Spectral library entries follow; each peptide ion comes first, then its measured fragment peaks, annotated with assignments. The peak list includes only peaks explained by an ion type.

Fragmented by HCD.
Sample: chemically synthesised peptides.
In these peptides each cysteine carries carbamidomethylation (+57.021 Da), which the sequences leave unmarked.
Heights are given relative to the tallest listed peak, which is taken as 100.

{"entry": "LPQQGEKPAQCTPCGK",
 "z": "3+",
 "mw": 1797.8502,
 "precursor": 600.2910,
 "masses": [129.102,183.149,204.134,211.144,226.119,339.203,354.177,461.218,467.261,509.726,530.246,562.266,562.596,573.773,594.288,594.616,653.326,666.806,721.829,722.322,730.835,781.421,785.859,786.353,794.865,843.391,850.349,1018.445],
 "heights": [3,4,1,4,4,1,2,4,3,6,5,2,100,3,2,6,2,15,3,8,12,1,4,11,14,7,1,3],
 "ann": ["y1-H2O","a2","y2","b2","internal-PQ","b3","internal-PQQ","y4","b4","y9^2","y14^3","y5","y15^3","y10^2","prec-H2O^3","prec-NH3^3","b6","y12^2","y13-H2O^2","y13-NH3^2","y13^2","b7","y14-H2O^2","y14-NH3^2","y14^2","y15^2","y7","y9"]}
Match confidence: confident

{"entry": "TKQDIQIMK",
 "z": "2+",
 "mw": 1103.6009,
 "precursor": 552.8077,
 "masses": [129.102,130.086,147.113,212.139,213.123,230.150,260.141,278.153,340.198,355.233,357.177,374.203,391.237,470.261,473.237,485.233,519.296,543.798,586.321,632.381,696.369,697.353,714.379,747.407,827.457,857.456,858.442,875.465],
 "heights": [100,8,15,8,2,14,3,18,2,3,23,2,11,5,3,14,7,2,3,8,2,2,4,10,3,5,11,16],
 "ann": ["y1-H2O","y1-NH3","y1","b2-H2O","b2-NH3","b2","y2-H2O","y2","b3-H2O","internal-IQI","internal-QDI","y6^2","y3","internal-DIQI","b4","internal-QDIQ","y4","prec-H2O^2","b5","y5","b6-H2O","b6-NH3","b6","y6","b7","y7-H2O","y7-NH3","y7"]}
Match confidence: confident